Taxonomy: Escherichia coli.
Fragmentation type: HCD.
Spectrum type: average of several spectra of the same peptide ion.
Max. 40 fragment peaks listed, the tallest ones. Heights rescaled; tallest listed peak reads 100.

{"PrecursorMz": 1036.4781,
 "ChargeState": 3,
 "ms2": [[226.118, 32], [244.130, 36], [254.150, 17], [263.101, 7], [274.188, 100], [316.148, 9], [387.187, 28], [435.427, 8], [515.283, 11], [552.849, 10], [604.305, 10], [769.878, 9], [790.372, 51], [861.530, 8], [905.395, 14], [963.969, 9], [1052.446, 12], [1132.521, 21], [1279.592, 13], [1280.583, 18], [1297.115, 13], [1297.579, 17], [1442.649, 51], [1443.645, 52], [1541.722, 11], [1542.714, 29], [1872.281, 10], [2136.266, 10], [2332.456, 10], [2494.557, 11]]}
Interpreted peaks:
internal DK	244.130
b3-H2O	254.150
y2	274.188
internal TVD	316.148
b4	387.187
b5	515.283
y5	604.305
y7	790.372
y8	905.395
y10	1132.521
y11	1279.592
y11 isotope	1280.583
y12	1442.649
y12 isotope	1443.645
y13	1541.722
Putative peptide: ATVDKPC[Carbamidomethyl]PVN[Deamidated]MTNHVYFNLDGEQSDVR [0.45] / ATVDKPC[Carbamidomethyl]PVNMTN[Deamidated]HVYFNLDGEQSDVR [0.40]
From protein: Aldose 1-epimerase (galM, P0A9C3)